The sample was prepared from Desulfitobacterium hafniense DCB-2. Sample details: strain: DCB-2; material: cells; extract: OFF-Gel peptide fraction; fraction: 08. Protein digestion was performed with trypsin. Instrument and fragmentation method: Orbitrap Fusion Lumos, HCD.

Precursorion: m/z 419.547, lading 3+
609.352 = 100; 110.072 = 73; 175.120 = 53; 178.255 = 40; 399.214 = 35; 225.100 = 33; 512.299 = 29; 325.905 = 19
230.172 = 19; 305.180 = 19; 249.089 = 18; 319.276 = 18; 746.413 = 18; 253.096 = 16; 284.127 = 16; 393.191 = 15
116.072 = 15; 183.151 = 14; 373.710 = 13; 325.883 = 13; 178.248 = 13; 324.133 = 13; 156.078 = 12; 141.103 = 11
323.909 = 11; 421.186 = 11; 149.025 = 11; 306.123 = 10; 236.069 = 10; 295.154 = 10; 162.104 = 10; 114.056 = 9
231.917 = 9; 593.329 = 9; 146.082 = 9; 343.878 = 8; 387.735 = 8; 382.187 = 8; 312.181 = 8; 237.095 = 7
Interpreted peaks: 175.120 y1 | 312.181 y2 | 399.214 y3 | 512.299 y4 | 609.352 y5 | 305.180 y5(2+) | 746.413 y6 | 373.710 y6(2+) | 114.056 b1 | 295.154 y2-17 | 382.187 y3-17 | 225.100 int SH | 253.096 int DH | 284.127 int PAD | 324.133 int ADH | 421.186 int PADH | 110.072 imm(H)
Likeliest peptide: [+42.0106]-ANPADHPLSHR
Confidence: 99%
Formula: C53H81N19O17
Intensity explained: 60%
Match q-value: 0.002
Organism: Desulfitobacterium hafniense
Observed mass: 1255.619 Da